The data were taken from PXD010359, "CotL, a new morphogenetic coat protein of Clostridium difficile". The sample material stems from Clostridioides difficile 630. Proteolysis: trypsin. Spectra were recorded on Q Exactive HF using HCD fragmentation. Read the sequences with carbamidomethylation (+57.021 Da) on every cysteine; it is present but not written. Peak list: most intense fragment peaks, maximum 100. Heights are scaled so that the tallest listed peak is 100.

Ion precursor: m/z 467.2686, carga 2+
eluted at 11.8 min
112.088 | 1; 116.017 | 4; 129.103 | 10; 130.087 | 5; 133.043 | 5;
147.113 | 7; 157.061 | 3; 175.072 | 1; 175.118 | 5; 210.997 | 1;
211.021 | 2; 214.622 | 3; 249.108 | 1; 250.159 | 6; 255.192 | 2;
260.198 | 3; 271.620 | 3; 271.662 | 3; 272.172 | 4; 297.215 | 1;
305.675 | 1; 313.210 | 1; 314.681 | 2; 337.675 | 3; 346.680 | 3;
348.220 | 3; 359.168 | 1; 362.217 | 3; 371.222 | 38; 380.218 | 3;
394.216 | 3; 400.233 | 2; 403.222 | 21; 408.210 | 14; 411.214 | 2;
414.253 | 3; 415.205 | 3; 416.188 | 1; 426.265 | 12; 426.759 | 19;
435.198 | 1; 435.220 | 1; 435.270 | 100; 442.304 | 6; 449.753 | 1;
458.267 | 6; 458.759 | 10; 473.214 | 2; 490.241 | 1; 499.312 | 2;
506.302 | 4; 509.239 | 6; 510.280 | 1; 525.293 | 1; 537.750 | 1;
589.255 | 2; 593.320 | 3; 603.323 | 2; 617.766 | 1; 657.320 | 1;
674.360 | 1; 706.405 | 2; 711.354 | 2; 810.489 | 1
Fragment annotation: 147.11: y(1) +K; 260.20: y(2) +L; 506.30: y(4) +VM[+15.9949]; 313.21: b(2) +RR; 337.68: b(5)++ +DVM[+15.9949]; 394.22: b(6)++ +L; 129.10: y(1)-H2O; 130.09: y(1)-NH3; 442.30: y(4)-CH4SO; 603.32: y(5)-H2O; 380.22: y(6)-H2O++; 411.21: b(3)-NH3; 510.28: b(4)-NH3; 657.32: b(5)-NH3; 435.27: precursor-CH4SO++; 458.27: precursor-H2O++; 458.76: precursor-NH3++; 112.09: imm. R-NH3
Leading candidate: RRDVM[+15.9949]LK
Confidence: 0.90
PTMs: oxidation on M5
Calculated monoisotopic mass: 932.5226 Da
Precursor mass error: +0.1 ppm
Bonds covered: 4 of 6
Source protein: Aminotransferase (CD630_36640, Q181R8)
Residues: 300-306
Organism: Clostridioides difficile
Observed mass: 932.523 Da